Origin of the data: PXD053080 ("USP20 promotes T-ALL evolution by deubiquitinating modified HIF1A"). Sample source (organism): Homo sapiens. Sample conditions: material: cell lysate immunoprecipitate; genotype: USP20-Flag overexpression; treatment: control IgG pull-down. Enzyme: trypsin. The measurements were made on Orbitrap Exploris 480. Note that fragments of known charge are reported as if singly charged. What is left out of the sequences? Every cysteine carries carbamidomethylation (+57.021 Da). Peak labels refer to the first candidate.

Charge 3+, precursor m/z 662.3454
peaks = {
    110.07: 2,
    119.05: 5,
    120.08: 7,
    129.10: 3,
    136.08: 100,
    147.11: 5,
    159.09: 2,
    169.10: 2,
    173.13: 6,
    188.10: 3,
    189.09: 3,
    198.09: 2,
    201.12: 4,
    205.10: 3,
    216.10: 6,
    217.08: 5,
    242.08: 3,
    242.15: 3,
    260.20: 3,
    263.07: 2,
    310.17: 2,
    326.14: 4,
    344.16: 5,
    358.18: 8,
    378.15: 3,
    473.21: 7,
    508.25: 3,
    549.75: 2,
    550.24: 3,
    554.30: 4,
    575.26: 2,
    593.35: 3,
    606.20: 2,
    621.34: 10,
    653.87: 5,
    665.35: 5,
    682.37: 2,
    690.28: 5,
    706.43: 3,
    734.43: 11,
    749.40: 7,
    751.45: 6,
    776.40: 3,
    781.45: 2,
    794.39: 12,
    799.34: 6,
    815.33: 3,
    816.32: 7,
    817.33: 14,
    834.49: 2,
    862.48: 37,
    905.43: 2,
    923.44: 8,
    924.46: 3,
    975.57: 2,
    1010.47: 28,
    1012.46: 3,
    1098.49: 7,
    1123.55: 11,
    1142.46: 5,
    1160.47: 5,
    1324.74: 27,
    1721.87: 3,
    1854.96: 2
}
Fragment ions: 147.11 = y1, 260.20 = y2, 665.35 = y5, 794.39 = y6, 923.44 = y7, 1010.47 = y8, 1123.55 = y9, 242.15 = b2, 508.25 = b4, 621.34 = b5, 734.43 = b6, 862.48 = b7, 975.57 = b8, 129.10 = y1-H2O, 905.43 = y7-H2O, 706.43 = a6, 834.49 = a7, 110.07 = H immonium, 120.08 = F immonium
ID: IQEHLLQISEEEEFLK
Match confidence: very strong
Modifications: none
Calculated mass: 1984.0153 Da
Species: Homo sapiens
Specificity: one end was not made by the enzyme
Order taken from the database: I1-Q2, E3-H4, E12-F14